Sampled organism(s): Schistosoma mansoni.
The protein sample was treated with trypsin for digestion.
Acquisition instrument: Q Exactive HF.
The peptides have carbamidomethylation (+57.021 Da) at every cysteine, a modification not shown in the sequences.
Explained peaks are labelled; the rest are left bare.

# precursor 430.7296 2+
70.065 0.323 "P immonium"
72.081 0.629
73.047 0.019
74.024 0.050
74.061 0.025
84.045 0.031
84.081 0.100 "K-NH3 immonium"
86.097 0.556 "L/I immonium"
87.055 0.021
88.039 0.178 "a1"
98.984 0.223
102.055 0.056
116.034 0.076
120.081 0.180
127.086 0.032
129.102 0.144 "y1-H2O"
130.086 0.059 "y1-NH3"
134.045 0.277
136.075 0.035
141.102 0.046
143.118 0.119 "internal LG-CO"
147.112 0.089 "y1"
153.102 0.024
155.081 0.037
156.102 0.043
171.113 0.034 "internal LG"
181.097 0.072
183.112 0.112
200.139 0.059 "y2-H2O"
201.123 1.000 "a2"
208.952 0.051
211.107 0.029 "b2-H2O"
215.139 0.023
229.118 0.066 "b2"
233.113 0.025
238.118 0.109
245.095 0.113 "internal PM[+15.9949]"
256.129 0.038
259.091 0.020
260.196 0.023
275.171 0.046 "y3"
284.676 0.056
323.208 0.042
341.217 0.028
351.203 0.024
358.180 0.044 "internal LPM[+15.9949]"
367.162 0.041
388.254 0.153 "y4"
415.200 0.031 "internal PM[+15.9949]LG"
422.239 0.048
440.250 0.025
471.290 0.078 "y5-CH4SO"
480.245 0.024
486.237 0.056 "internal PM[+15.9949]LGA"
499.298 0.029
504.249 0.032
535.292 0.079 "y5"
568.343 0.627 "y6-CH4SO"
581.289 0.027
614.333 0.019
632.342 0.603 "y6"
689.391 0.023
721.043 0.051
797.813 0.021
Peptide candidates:
#1 DLPM[+15.9949]LGAK (very strong)
PTMs: oxidation on M4
Mass error: -3.1 ppm
Intensity explained: 62%
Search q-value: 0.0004
Observed mass: 859.445 Da
Order not fixed by the main ion series: D1-L2, G6-A7